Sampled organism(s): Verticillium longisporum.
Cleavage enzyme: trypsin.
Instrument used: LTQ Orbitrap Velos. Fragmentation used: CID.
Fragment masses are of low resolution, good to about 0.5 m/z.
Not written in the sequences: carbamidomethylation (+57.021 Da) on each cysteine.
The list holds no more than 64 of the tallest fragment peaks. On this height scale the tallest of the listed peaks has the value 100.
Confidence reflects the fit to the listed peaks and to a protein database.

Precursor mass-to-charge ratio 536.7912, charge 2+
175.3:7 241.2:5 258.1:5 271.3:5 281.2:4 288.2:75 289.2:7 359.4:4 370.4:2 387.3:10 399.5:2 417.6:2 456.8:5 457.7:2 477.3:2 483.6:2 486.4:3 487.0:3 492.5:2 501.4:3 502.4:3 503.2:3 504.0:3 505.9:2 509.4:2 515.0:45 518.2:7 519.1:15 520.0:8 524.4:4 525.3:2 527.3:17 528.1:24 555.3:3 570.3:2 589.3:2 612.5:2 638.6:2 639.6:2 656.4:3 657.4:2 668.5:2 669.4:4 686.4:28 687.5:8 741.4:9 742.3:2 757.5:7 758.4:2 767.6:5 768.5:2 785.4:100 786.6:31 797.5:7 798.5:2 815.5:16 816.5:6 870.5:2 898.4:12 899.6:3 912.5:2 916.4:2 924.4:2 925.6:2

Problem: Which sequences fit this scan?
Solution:
  TREPATELR	0.99

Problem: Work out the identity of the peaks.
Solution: 175.3 = y1+ | 241.2 = b2-NH3+ | 258.1 = b2+ | 288.2 = y2+ | 359.4 = a3+ | 387.3 = b3+ | 486.4 = y8++ | 528.1 = prec-H2O++ | 555.3 = b5+ | 656.4 = b6+ | 668.5 = y6-H2O+ | 669.4 = y6-NH3+ | 686.4 = y6+ | 687.5 = y6+ 13C | 757.5 = a7+ | 785.4 = b7+ | 786.6 = b7+ 13C | 797.5 = y7-H2O+ | 815.5 = y7+ | 816.5 = y7+ 13C | 870.5 = a8+ | 898.4 = b8+ | 899.6 = b8+ 13C

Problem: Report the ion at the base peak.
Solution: What appears at m/z 785.4 is b7+, namely the first 7 residues (TREPATE), charge 1+.

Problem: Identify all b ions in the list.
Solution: b2, b3, b5, b6, b7 and b8.